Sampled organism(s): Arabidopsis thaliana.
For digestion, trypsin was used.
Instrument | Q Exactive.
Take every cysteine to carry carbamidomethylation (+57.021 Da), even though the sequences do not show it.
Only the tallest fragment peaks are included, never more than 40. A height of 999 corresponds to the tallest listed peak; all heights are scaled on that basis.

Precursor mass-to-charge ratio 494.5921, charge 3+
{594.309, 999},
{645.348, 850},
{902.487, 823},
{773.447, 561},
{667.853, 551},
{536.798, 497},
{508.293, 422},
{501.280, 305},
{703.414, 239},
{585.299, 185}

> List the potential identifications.
#1 FFDAVEKHYGIR (prob. 0.99)

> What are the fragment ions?
y8 2+ = 501.28 | y4 = 508.29 | y9 2+ = 536.80 | y10-H2O 2+ = 585.30 | y10 2+ = 594.31 | y5 = 645.35 | y11 2+ = 667.85 | y6 = 773.45 | y7 = 902.49

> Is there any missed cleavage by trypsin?
Yes, 1: after K7.